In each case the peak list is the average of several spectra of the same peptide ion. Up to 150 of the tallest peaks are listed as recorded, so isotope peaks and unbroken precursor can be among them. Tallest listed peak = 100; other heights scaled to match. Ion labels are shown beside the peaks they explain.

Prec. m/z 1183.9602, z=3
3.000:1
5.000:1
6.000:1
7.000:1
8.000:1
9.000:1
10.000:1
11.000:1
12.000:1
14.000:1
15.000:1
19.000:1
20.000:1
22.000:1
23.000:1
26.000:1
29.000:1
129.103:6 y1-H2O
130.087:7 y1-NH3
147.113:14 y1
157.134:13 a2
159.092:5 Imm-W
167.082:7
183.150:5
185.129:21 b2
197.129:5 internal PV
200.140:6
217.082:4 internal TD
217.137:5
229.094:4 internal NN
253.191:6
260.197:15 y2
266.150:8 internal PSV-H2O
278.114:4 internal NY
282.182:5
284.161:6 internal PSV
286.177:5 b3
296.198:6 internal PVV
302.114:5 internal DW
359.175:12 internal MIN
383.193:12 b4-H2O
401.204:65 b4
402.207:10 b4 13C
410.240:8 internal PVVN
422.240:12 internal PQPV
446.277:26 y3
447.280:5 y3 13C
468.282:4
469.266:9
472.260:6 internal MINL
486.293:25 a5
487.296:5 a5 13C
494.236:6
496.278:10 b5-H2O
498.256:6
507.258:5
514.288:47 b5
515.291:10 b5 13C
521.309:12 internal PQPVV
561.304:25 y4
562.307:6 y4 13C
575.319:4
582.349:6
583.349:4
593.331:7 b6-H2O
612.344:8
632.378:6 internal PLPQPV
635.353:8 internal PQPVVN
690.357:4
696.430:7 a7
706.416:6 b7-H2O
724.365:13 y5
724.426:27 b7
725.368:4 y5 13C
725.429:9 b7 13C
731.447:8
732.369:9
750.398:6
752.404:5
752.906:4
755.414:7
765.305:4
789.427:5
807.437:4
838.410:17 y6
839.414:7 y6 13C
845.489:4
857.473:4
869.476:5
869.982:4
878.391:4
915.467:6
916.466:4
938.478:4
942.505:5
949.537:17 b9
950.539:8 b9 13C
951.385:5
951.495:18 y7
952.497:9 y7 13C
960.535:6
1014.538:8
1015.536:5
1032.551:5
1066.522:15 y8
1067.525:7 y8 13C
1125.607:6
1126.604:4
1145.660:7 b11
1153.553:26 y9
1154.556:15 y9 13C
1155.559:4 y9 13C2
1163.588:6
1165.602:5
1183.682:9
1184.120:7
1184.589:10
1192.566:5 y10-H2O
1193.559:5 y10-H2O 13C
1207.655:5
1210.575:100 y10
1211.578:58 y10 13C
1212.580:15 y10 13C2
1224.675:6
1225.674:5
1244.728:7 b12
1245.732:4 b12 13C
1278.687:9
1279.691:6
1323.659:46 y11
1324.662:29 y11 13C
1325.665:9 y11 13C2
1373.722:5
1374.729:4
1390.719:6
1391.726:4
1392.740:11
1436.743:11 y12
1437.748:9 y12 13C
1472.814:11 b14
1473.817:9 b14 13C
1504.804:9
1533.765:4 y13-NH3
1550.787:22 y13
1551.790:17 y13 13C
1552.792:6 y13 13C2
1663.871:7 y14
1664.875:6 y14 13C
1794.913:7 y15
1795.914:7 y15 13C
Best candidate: AITDLPLPQPVVNNPSVMINLIGSDLNYDWLK (prob. 99%)
Modifications: none; Calculated mass: 3548.8589 Da; Explained intensity: 76%; Cleavages seen: 24 of 31

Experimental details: organism=Escherichia coli. Fragmentation was carried out by HCD.